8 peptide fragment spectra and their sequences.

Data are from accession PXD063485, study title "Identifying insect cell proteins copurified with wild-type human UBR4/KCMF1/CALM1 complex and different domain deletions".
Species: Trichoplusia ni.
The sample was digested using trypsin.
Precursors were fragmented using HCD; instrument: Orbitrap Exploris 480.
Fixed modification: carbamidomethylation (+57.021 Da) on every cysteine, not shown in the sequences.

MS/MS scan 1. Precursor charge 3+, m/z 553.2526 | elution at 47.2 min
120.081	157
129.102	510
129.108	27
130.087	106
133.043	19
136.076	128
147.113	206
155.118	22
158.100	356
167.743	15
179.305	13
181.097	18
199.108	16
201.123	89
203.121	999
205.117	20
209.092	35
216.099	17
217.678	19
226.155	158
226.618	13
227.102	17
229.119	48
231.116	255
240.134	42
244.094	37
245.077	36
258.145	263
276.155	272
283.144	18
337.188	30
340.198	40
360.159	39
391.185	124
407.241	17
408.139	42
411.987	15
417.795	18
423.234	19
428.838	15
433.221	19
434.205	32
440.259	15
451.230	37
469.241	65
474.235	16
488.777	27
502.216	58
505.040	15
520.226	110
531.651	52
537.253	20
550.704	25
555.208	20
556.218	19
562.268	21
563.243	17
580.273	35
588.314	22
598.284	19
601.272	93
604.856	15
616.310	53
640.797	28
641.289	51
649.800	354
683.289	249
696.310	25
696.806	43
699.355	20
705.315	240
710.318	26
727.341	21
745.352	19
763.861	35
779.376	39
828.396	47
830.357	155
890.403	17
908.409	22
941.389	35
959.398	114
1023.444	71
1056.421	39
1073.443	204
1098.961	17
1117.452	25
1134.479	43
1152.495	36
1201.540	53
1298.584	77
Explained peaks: 203.121 a2+, 129.102 y1-H2O+, 649.800 y10++, 276.155 y2+, 258.145 y2-H2O+, 231.116 b2+, 683.289 y5+, 705.315 y11-H2O++, 147.113 y1+, 1073.443 y8+, 226.155 internal PK, 120.081 immonium F, 830.357 y6+, 136.076 immonium Y, 391.185 y3+, 959.398 y7+, 520.226 y4+, 130.087 y1-NH3+, 601.272 y9++, 201.123 internal VE-CO, 1298.584 y10+, 469.241 internal EPKN, 502.216 y4-H2O+, 616.310 internal PKNEF, 1201.540 y9+, 641.289 y10-NH3++, 229.119 internal VE, 828.396 b7+, 408.139 internal YED, 340.198 internal PKN, 360.159 b3+, 779.376 internal PKNEFY, 1056.421 y8-NH3+, 244.094 internal NE, 245.077 internal ED, 209.092 internal EP-H2O, 763.861 y12++, 941.389 y7-H2O+, 640.797 y10-H2O++, 699.355 b6+, 555.208 internal FYED, 227.102 internal EP, 216.099 internal NE-CO, 199.108 internal EP-CO
Peptide: MVEPKNEFYEDEK
Match confidence: secure
Chemical formula: C73H108N16O26S
Monoisotopic mass: 1656.7341 Da
Backbone bonds with an ion: 12 of 12
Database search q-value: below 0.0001
From protein: Histone deacetylase (LOC113503209, A0A7E5WJI4)
Protein positions: 409-421
Taxon: Trichoplusia ni

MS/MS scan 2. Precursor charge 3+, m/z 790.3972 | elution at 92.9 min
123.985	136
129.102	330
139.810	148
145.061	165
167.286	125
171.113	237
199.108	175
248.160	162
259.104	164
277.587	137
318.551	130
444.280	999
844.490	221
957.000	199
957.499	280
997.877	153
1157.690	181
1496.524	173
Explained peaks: 444.280 y4+, 129.102 y1-H2O+, 957.499 y16++ 13C, 171.113 internal PT-CO, 844.490 y7+, 957.000 y16++, 1157.690 y10+, 199.108 internal PT, 145.061 b2+, 259.104 b3+, 248.160 y2+
Peptide: SGNPTPDENHYLTVTWLPVTK
Match confidence: probable
Chemical formula: C107H161N27O34
Monoisotopic mass: 2368.1699 Da
Backbone bonds with an ion: 7 of 20
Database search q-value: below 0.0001
From protein: Juvenile hormone esterase-like isoform X1 (LOC113498447, A0A7E5W0T6)
Protein positions: 484-504
Taxon: Trichoplusia ni

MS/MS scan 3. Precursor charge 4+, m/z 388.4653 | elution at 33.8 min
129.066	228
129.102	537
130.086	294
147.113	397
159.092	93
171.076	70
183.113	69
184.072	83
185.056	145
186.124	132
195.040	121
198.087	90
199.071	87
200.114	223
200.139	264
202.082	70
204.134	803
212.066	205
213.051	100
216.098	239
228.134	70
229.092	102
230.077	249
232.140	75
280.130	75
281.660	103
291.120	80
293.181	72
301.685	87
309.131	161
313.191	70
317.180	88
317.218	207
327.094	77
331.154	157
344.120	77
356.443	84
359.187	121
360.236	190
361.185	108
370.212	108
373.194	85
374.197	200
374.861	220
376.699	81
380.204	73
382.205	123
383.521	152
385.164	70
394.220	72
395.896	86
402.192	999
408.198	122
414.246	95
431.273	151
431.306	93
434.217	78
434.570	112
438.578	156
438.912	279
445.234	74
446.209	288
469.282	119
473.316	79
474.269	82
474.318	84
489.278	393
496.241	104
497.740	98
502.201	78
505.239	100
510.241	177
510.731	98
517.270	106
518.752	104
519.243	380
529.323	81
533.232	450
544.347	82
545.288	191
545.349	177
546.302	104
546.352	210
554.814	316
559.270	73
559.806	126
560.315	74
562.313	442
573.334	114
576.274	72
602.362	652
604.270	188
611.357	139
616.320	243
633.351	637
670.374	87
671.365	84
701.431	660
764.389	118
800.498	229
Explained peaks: 701.431 y6+, 602.362 y5+, 129.102 y1-H2O+, 147.113 y1+, 489.278 y4+, 554.814 y10++, 130.086 y1-NH3+, 216.098 b2+, 800.498 y7+, 309.131 internal GNH, 611.357 y11++, 408.198 internal GNHV, 469.282 y8++, 370.212 y10+++, 546.302 y10-NH3++, 198.087 b2-H2O+, 301.685 y5++, 199.071 b2-NH3+, 313.191 y8+++
Peptide: TNNLGNHVVIARDK
Match confidence: secure
Chemical formula: C65H111N23O21
Monoisotopic mass: 1549.8325 Da
Backbone bonds with an ion: 9 of 13
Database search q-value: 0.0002
From protein: Large ribosomal subunit protein eL22 (LOC113495020, A0A7E5VM49)
Protein positions: 73-86
Taxon: Trichoplusia ni

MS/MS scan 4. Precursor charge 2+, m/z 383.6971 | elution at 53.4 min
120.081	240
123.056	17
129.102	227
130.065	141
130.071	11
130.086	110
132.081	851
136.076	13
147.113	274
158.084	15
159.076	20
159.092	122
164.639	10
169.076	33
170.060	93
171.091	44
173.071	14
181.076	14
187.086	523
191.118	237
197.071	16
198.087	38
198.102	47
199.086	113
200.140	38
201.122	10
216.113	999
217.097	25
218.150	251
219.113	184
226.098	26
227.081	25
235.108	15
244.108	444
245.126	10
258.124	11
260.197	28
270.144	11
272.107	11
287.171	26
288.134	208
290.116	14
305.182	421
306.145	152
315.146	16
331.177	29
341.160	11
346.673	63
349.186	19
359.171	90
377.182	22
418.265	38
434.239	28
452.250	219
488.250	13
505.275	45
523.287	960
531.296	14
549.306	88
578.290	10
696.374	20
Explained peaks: 216.113 a2+, 523.287 y5+, 244.108 b2+, 305.182 y3+, 147.113 y1+, 218.150 y2+, 120.081 immonium F, 191.118 internal AF-CO, 129.102 y1-H2O+, 452.250 y4+, 288.134 internal AFS-H2O, 219.113 internal AF, 306.145 internal AFS, 159.092 immonium W, 130.086 y1-NH3+, 346.673 y6-NH3++, 505.275 y5-H2O+, 200.140 y2-H2O+, 434.239 y4-H2O+, 226.098 b2-H2O+, 287.171 y3-H2O+, 217.097 internal FS-H2O, 377.182 internal AFSA, 159.076 internal SA, 315.146 b3+, 235.108 internal FS, 258.124 internal WA, 201.122 y2-NH3+
Peptide: GWAFSAK
Match confidence: secure
Chemical formula: C37H51N9O9
Monoisotopic mass: 765.3810 Da
Backbone bonds with an ion: 5 of 6
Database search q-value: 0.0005
From protein: Protein PRRC2C-like (LOC113493000, A0A7E5VE28)
Protein positions: 620-626
Taxon: Trichoplusia ni

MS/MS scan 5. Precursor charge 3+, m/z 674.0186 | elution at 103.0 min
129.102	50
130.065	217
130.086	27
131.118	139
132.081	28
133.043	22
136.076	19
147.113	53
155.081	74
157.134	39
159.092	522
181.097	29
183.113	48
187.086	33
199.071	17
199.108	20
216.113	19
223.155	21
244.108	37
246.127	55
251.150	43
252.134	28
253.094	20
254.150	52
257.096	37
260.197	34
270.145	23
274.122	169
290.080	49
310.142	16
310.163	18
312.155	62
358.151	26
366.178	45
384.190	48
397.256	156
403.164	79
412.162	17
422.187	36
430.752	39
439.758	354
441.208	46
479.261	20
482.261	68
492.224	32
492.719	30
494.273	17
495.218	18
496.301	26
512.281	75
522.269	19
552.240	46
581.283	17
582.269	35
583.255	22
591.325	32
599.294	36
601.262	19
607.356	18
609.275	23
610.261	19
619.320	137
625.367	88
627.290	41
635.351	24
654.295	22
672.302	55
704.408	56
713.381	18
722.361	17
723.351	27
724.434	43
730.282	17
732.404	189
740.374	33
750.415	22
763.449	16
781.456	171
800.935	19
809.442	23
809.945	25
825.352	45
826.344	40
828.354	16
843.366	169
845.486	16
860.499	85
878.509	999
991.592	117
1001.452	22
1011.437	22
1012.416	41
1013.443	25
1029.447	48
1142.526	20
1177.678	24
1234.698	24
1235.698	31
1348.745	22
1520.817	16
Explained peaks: 878.509 y8+, 159.092 immonium W, 439.758 y8++, 781.456 y7+, 843.366 b8+, 274.122 b2+, 397.256 y3+, 619.320 internal PGVLDH, 991.592 y9+, 625.367 y5+, 860.499 y8-H2O+, 403.164 b3+, 512.281 y4+, 155.081 internal PG, 482.261 internal PGVLD, 672.302 b6+, 246.127 a2+, 147.113 y1+, 254.150 internal PGV, 129.102 y1-H2O+, 290.080 internal CE, 384.190 internal PTAN, 1029.447 b9+, 441.208 internal PTANG, 366.178 internal LDH, 825.352 b8-H2O+, 724.434 y6+, 251.150 internal HL, 627.290 internal PTANGW, 1012.416 b9-NH3+, 826.344 b8-NH3+, 430.752 y8-H2O++, 244.108 internal GW, 260.197 y2+, 1235.698 y11+ 13C, 181.097 internal PT-H2O, 252.134 internal PTA-H2O, 130.086 y1-NH3+, 358.151 internal NGW, 496.301 y9++, 809.945 y15++ 13C, 1177.678 y10+, 1234.698 y11+, 270.145 internal PTA, 809.442 y15++, 583.255 b5-H2O+, 133.043 immonium C(cam), 1001.452 a9+, 1011.437 b9-H2O+, 1348.745 y12+, 654.295 b6-H2O+, 223.155 internal HL-CO, 253.094 internal DH, 1142.526 b10+, 199.108 internal PT, 479.261 internal LDHL, 216.113 internal GW-CO, 601.262 b5+, 607.356 y5-H2O+, 494.273 y4-H2O+, 1520.817 y14+, 763.449 y7-H2O+
Peptide: LCEPTANGWLPGVLDHLK
Match confidence: secure
Chemical formula: C91H142N24O26S
Monoisotopic mass: 2019.0248 Da
Backbone bonds with an ion: 16 of 17
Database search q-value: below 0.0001
From protein: Protein Spindly (LOC113495390, A0A7E5VNI9)
Protein positions: 328-345
Taxon: Trichoplusia ni

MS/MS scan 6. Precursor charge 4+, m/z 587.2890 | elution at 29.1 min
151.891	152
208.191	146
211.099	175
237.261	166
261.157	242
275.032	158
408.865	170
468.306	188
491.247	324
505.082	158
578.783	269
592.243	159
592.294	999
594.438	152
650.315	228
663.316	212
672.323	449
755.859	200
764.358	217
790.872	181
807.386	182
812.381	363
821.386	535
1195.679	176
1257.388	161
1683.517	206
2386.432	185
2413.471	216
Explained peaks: 592.294 y5+, 821.386 b14++, 672.323 b11++, 812.381 b14-H2O++, 491.247 y4+, 261.157 y2+, 764.358 b13++, 663.316 b11-H2O++
Peptide: KRTYNEPEHSTPSNLTTENK
Match confidence: probable
Chemical formula: C98H156N30O37
Monoisotopic mass: 2345.1248 Da
Backbone bonds with an ion: 6 of 19
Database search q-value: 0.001
From protein: Microtubule-associated protein futsch-like isoform X1 (LOC113495975, A0A7E5VRM3)
Protein positions: 1361-1380
Taxon: Trichoplusia ni

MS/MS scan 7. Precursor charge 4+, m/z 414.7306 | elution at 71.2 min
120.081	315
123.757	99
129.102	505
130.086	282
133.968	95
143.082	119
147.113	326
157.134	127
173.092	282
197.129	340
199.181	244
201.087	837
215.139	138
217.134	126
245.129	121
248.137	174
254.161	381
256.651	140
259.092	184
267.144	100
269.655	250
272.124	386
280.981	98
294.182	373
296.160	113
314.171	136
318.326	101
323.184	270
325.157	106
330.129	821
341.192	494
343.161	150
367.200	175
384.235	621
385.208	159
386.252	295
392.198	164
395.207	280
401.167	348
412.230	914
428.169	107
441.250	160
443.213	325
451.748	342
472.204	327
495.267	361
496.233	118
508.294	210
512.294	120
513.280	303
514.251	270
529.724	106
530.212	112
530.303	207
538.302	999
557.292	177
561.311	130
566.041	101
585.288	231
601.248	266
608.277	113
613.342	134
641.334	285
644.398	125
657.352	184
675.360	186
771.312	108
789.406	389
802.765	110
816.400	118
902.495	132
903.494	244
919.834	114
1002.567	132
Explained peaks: 538.302 y4+, 412.230 b4+, 384.235 a4+, 129.102 y1-H2O+, 341.192 b3+, 789.406 y6+, 254.161 b2+, 294.182 y2+, 495.267 b5-H2O+, 451.748 y7++, 147.113 y1+, 120.081 immonium F, 513.280 b5+, 641.334 b6+, 130.086 y1-NH3+, 173.092 internal AT, 395.207 y6++, 323.184 b3-H2O+, 269.655 y4++, 508.294 y8++, 675.360 y5+, 248.137 b5-H2O++, 392.198 internal PFF, 441.250 y3+, 613.342 a6+, 902.495 y7+, 217.134 internal PF-CO, 245.129 internal PF, 496.233 internal NHPF
Peptide: RPSATQLLNHPFFK
Match confidence: secure
Chemical formula: C77H118N22O19
Monoisotopic mass: 1654.8944 Da
Backbone bonds with an ion: 12 of 13
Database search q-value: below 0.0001
From protein: STE20-related kinase adapter protein alpha isoform X1 (LOC113497716, A0A7E5VYL4)
Protein positions: 304-317
Taxon: Trichoplusia ni

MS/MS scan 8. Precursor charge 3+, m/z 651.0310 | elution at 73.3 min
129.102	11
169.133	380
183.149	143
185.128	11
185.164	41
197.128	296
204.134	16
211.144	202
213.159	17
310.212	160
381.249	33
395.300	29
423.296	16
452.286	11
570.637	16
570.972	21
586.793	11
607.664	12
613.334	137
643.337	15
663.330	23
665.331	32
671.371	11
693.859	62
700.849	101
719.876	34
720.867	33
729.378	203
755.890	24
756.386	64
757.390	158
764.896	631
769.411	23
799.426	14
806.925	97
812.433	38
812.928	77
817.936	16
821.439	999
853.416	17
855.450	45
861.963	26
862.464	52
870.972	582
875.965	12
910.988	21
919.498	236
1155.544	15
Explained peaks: 821.439 y14++, 764.896 y13++, 870.972 y15++, 169.133 internal PV-CO, 197.128 internal PV, 919.498 y16++, 729.378 y12++, 211.144 b2+, 310.212 b3+, 183.149 a2+, 613.334 y16+++, 812.928 y14-NH3++, 756.386 y13-NH3++, 693.859 y11++, 862.464 y15-NH3++, 185.164 internal VI-CO, 812.433 y14-H2O++, 720.867 y12-NH3++, 381.249 internal PVIA, 395.300 a4+, 861.963 y15-H2O++, 755.890 y13-H2O++, 910.988 y16-NH3++, 213.159 internal VI, 853.416 y7+, 204.134 y2+, 423.296 b4+, 643.337 y10++, 1155.544 y9-NH3+, 185.128 internal IA, 129.102 y1-H2O+, 452.286 internal PVIAA, 586.793 y9++
Peptide: LPVIAATIYRNTYRDGK
Match confidence: secure
Chemical formula: C88H143N25O25
Monoisotopic mass: 1950.0687 Da
Backbone bonds with an ion: 10 of 16
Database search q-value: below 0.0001
From protein: Citrate synthase (LOC113496076, A0A7E5VS57)
Protein positions: 211-227
Taxon: Trichoplusia ni